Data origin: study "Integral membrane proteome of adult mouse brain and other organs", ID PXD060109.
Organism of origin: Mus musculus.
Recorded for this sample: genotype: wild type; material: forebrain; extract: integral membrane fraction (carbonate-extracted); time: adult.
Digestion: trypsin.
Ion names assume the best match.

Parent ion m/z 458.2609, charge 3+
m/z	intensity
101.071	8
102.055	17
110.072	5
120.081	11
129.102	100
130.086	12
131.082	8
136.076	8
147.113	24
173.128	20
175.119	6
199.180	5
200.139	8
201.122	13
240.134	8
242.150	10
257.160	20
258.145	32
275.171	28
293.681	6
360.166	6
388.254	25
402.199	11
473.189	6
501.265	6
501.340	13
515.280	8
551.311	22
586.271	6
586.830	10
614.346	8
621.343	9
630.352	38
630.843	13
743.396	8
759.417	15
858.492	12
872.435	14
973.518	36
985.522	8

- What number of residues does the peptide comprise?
  12 residues long.

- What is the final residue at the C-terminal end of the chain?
  Lysine, symbol K.

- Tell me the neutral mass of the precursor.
  First m/z − 1.00728, then × 3: 1371.761 Da.

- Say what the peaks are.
  - y1 +K, 147.113
- y2 +Q, 275.171
- y3 +I, 388.254
- y4 +L, 501.340
- y6 +EE, 759.417
- y7 +V, 858.492
- y8 +D, 973.518
- y9^2 +K, 551.311
- y10^2 +A, 586.830
- y11^2 +S, 630.352
- b2 +LS, 201.122
- b5 +AKD, 515.280
- b5^2, 258.145
- b6 +V, 614.346
- b7 +E, 743.396
- b8 +E, 872.435
- b9 +L, 985.522
- y1-H2O, 129.102
- y1-NH3, 130.086
- y2-H2O, 257.160
- y11-H2O^2, 621.343
- a2, 173.128
- int(AK), 200.139
- int(IQ), 242.150
- int(SAKD), 402.199
- int(DVEE), 473.189
- Imm-Q, 101.071
- Imm-E, 102.055

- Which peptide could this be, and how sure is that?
  1. LSAKDVEELIQK - 99%

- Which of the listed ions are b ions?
  b2, b5, b6, b7, b8 and b9.

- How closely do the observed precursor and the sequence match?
  The computed m/z is 458.2609; the error is therefore -0.1 ppm.

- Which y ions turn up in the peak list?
  y1, y2, y3, y4, y6, y7, y8, y9, y10 and y11.